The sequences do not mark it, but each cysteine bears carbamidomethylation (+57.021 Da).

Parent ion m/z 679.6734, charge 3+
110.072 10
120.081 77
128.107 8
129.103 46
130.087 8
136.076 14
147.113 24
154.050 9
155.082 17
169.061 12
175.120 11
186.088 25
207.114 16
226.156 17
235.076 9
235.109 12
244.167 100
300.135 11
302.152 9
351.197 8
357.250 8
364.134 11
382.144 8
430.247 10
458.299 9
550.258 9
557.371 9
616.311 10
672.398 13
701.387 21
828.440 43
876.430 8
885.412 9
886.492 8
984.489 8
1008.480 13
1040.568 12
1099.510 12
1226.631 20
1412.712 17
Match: FSM(ox)PGFKGEGPDVDVTLPK - 99%
Mods: oxidation on M3
Elemental formula: C92H141N21O29S
Theoretical neutral mass: 2035.9925 Da
Error: +2.9 ppm
Intensity explained: 71%
Bond coverage: 11 of 18
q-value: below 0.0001
From protein: Neuroblast differentiation-associated protein AHNAK (AHNAK, Q09666)
Position in protein: 4324-4342
Species: Homo sapiens
Precursor neutral mass: 2035.998 Da
Residues whose order the peaks leave open: F1-S2, P4-K7, G8-E9, G10-P11, D12-V13
Ions assigned:
147.113	y1 +K
244.167	y2 +P
357.250	y3 +L
458.299	y4 +T
557.371	y5 +V
672.398	y6 +D
886.492	y8 +DV
1040.568	y10 +GP
1226.631	y12 +GE
828.440	y16²⁺
235.109	b2 +FS
382.144	b3 +M(ox)
129.103	y1-H2O
130.087	y1-NH3
226.156	y2-H2O
364.134	b3-H2O
207.114	a2
155.082	int PG
235.076	int SM(ox)
302.152	int PGF
430.247	int PGFK
616.311	int PGFKGE
120.081	imm(F)

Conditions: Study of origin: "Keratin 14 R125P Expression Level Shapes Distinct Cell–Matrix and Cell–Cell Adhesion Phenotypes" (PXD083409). Source organism: Homo sapiens. Cells grown 72 h, crosslinked with DTBP, lysed in RIPA, cell bodies washed off, adhesion complexes scraped, acetone-precipitated, in-gel trypsin digested; nanoLC-MS/MS (UltiMate 3000, Q Exactive HF, 60 min gradient), Mascot/Scaffold spectral counting. Recorded for this sample: material: integrin adhesion complexes from keratinocytes; time: 72 h culture; extract: DTBP-crosslinked integrin adhesion complex isolation, in-gel trypsin digestion. The digest was prepared with trypsin. Instrument of acquisition: Q Exactive HF.